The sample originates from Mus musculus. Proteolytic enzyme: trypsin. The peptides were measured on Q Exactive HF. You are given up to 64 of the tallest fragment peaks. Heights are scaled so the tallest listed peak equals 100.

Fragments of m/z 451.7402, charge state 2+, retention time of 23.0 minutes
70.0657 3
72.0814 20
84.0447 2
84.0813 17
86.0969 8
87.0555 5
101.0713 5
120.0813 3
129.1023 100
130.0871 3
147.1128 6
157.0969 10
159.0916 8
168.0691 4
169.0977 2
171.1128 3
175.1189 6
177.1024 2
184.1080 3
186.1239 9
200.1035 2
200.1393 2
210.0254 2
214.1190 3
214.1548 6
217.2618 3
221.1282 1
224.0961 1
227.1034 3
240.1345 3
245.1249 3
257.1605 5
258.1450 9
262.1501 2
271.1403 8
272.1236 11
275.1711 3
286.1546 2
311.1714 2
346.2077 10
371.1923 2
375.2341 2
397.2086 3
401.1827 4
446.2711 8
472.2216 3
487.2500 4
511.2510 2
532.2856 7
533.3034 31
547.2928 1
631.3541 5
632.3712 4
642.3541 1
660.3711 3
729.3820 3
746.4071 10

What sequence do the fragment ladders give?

A precursor at m/z 451.7402 with charge 2+ means a neutral mass of 901.466 Da.

y series read C-terminus first; origin at water plus a proton (19.018):
y1 147.1128: +128.0950 = K
y2 275.1711: +128.0583 = Q
y3 346.2077: +71.0366 = A
y4 532.2856: +186.0779 = W
y5 631.3541: +99.0685 = V
Step from the last y ion to MH+: 271.12 = possibly D + R

b ladder (N-terminus first), start = proton (1.007):
b1 157.0969: +156.0896 = V with the terminal +57.02
b2 272.1236: +115.0267 = D
b3 371.1923: +99.0687 = V

The spectrum matches (+57.02)-VDVWAQK, whose calculated mass is 901.466 Da.

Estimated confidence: 90%
Annotation: 72.0814 immonium V; 84.0447 immonium Q-NH3; 84.0813 immonium K-NH3; 101.0713 immonium Q; 129.1023 a1; 130.0871 y1-NH3; 147.1128 y1; 157.0969 b1; 159.0916 immonium W; 200.1035 int. AQ; 257.1605 y2-H2O; 258.1450 y2-NH3; 272.1236 b2; 275.1711 y2; 286.1546 int. VW; 346.2077 y3; 371.1923 b3; 401.1827 int. DVW; 472.2216 int. DVWA; 532.2856 y4; 631.3541 y5